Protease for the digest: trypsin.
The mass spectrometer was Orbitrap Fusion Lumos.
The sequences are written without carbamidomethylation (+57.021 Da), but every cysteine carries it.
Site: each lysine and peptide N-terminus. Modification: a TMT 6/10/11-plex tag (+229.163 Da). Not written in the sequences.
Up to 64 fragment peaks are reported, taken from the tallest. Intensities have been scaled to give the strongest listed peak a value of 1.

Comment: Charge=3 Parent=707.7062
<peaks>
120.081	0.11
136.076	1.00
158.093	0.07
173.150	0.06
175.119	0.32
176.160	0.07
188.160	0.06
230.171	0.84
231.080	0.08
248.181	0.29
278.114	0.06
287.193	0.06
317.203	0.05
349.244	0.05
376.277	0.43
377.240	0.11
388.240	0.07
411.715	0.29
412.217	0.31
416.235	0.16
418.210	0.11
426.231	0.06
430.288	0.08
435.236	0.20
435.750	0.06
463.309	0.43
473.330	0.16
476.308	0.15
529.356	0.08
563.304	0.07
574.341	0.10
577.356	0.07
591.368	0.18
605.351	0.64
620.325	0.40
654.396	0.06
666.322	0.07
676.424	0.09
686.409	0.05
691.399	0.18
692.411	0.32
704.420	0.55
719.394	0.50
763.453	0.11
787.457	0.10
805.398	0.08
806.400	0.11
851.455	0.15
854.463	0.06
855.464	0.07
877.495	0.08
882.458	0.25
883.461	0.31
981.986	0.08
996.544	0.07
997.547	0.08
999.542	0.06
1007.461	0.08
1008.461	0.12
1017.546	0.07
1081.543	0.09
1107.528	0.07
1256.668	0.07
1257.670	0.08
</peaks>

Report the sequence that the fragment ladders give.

The precursor, m/z 707.7062 with charge state 3+, has neutral mass 2120.097 Da.

Start at 19.018 (water plus a proton) and follow the y series from the C-terminus:
y1 376.277: +357.259 = K(+229.16)
y2 463.309: +87.032 = S
y3 591.368: +128.059 = Q
y4 692.411: +101.043 = T
y5 763.453: +71.042 = A
y6 877.495: +114.042 = N
Step from the final y ion to the whole peptide (MH+): 1243.61 = a gap (residues unknown)

From a start of one proton (1.007), the b ions read from the N-terminal end:
b1 377.240: +376.233 = F with the terminal +229.16
b2 476.308: +99.068 = V
b3 605.351: +129.043 = E
b4 704.420: +99.069 = V
b5 851.455: +147.035 = M(+15.99)
b7 1081.543: +230.088 = possibly E + T (order not shown)

b 1081.543 plus y 877.495 differs from the neutral mass plus two protons by 163.07 = Y

That gives FVEVM[Oxidation][230.088]YNATQSK; these steps do not settle the rest.

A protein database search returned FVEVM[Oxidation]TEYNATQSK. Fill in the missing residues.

230.088 Da is TE, whose residues add up to 230.090.
Peptide mass: 2120.087 Da (calculated).

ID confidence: high, 99%
Ions assigned: 136.08 (imm. Y), 230.17 (whole tag), 605.35 (b3), 704.42 (b4), 376.28 (y1), 463.31 (y2), 692.41 (y4), 591.37 (y3), 476.31 (b2), 851.46 (b5), 377.24 (b1), 763.45 (y5), 120.08 (imm. F), 787.46 (b5-64), 574.34 (y3-17), 1081.54 (b7), 676.42 (a4), 877.50 (y6), 1017.55 (b7-64), 577.36 (a3), 278.11 (int. YN), 686.41 (b4-18), 349.24 (a1)
Probable second peptide in the scan: GEFGVYLVSDGSSRPYR (3+, m/z 706.70): 175.12 (y1), 416.24 (b2), 435.24 (y3), 563.30 (b3), 620.33 (b4), 719.39 (b5), 882.46 (b6)